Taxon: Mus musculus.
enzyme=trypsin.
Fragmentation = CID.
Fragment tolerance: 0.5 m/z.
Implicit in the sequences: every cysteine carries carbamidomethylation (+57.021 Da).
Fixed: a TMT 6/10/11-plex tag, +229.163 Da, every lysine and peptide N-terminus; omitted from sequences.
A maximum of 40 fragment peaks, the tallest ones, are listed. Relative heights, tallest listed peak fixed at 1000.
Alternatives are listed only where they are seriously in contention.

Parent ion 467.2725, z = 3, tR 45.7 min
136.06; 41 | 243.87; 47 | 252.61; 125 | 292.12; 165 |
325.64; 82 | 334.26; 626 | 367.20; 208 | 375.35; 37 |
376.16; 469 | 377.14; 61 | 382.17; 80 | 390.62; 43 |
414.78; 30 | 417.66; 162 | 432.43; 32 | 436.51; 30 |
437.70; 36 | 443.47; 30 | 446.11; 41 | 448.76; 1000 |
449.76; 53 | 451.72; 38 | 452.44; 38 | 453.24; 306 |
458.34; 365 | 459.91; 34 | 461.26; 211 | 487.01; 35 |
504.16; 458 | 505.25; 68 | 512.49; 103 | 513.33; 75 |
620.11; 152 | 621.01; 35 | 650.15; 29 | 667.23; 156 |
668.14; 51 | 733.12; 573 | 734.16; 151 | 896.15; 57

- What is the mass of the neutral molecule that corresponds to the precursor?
  1398.796 Da, found by subtracting 1.00728 from the m/z and multiplying the difference by 3.

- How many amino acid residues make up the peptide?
  8 residues long.

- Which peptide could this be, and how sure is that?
  TMSAIYQK
Assignment confidence: 95%

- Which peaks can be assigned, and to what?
  376.16 = y1 | 504.16 = y2 | 252.61 = y2 2+ | 667.23 = y3 | 334.26 = y3 2+ | 390.62 = y4 2+ | 620.11 = b4 | 733.12 = b5 | 367.20 = b5 2+ | 896.15 = b6 | 448.76 = b6 2+ | 512.49 = b7 2+ | 650.15 = y3-NH3 | 136.06 = imm(Y) | 377.14 = y1 M+1 | 505.25 = y2 M+1 | 621.01 = b4 M+1 | 668.14 = y3 M+1 | 734.16 = b5 M+1

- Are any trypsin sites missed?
  No.

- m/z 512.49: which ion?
  Identity of m/z 512.49: b7 2+ - the first 7 residues (TMSAIYQ), charge 2+.

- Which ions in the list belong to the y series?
  y1, y2, y3 and y4.

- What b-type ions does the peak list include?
  b4, b5, b6 and b7.